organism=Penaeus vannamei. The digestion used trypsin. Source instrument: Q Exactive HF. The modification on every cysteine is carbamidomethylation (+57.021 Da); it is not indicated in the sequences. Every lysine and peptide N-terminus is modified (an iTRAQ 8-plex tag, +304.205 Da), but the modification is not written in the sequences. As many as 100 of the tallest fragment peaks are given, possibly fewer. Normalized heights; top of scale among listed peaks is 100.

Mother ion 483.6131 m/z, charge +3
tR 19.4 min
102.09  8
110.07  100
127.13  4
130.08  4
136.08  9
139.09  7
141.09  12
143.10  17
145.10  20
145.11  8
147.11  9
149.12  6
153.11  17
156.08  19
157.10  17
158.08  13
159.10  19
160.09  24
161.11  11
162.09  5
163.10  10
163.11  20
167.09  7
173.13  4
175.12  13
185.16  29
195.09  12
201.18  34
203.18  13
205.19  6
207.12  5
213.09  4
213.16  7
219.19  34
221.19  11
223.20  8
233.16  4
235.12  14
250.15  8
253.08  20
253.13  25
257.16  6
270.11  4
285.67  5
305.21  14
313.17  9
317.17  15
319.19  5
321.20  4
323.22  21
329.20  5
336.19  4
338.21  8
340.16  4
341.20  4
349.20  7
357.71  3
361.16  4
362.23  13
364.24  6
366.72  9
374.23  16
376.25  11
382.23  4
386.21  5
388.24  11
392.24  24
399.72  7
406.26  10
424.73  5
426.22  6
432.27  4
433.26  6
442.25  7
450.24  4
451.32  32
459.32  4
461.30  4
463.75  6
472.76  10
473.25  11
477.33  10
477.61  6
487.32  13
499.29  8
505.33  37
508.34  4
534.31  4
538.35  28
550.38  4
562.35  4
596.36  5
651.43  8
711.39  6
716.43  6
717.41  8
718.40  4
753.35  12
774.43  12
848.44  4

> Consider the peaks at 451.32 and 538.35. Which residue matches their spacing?
A difference of 87.03 is observed; it matches serine (S), residue mass 87.03.

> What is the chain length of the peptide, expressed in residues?
The peptide has 8 residues.

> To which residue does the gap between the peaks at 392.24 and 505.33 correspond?
Here the gap is 113.09, a match for leucine or isoleucine (L/I) with its residue mass of 113.08.

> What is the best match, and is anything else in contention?
1. SIPDGHSK | 99%

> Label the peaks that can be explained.
ion	m/z
y1 +K	451.32
y2 +S	538.35
y3++ +H	338.21
y4++ +G	366.72
y6++ +PD	472.76
b1 +S	392.24
b2 +I	505.33
b4 +PD	717.41
b5 +G	774.43
y3-H2O++	329.20
y4-H2O++	357.71
y6-H2O++	463.75
b2-H2O	487.32
a1	364.24
a2	477.33
precursor-H2O+++	477.61
internal PDG	270.11
imm H	110.07
cleaved tag	305.21

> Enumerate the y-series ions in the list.
y1, y2, y3, y4 and y6.